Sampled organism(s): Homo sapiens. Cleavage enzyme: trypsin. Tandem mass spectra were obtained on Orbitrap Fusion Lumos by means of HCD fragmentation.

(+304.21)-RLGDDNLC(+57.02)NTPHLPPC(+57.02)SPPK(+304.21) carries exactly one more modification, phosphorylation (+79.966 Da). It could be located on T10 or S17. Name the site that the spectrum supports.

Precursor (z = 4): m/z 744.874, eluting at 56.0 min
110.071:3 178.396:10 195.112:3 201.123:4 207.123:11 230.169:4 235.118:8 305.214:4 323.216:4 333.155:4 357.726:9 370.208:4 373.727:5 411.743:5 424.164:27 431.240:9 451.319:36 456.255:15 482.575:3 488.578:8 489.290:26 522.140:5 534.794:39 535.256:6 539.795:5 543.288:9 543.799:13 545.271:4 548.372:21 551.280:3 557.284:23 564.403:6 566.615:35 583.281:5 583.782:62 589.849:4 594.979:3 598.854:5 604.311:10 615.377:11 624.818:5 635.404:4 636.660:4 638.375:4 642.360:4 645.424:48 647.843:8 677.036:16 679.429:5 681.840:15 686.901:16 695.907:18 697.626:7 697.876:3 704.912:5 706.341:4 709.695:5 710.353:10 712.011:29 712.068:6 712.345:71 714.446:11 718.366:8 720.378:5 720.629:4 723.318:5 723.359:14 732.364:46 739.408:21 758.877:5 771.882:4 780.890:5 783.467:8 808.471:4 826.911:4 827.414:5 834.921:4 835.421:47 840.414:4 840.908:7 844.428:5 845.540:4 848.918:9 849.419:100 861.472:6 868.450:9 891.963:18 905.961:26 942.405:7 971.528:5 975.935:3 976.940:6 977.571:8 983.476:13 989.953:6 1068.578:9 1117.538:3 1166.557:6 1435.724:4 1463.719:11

The peptide is (+304.21)-RLGDDNLC(+57.02)NTPHLPPC(+57.02)S(+79.97)PPK(+304.21), with the modification on S17. The ions y7^2+ at 583.782, b10^2+ at 732.364 and b12^2+ at 849.419 fit S17 and not T10.

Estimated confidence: very strong, 99%
Fragment matches: [(110.071, "imm. H"), (195.112, "internal PP"), (207.123, "internal PH-CO"), (235.118, "internal PH"), (305.214, "whole tag"), (323.216, "y3^2+"), (357.726, "y4-H3PO4^2+"), (373.727, "b4^2+"), (431.240, "b5^2+"), (451.319, "y1"), (522.140, "internal PPC(+57.02)S(+79.97)"), (534.794, "y7-H3PO4^2+"), (535.256, "y6^2+"), (548.372, "y2"), (566.615, "b12^3+"), (583.782, "y7^2+"), (604.311, "b13^3+"), (624.818, "b8^2+"), (636.660, "b14^3+"), (645.424, "y3"), (681.840, "b9^2+"), (714.446, "y4-H3PO4"), (720.378, "precursor-H3PO4^4+"), (720.629, "precursor-H3PO4^4+ isotope"), (723.359, "b10-H2O^2+"), (732.364, "b10^2+"), (771.882, "b11-H2O^2+"), (780.890, "b11^2+"), (840.414, "b12-H2O^2+"), (840.908, "b12-NH3^2+"), (849.419, "b12^2+"), (861.472, "b5"), (905.961, "b13^2+"), (971.528, "y6-H3PO4"), (1068.578, "y7-H3PO4"), (1117.538, "b17-H3PO4^2+"), (1166.557, "y7"), (1435.724, "a10"), (1463.719, "b10")]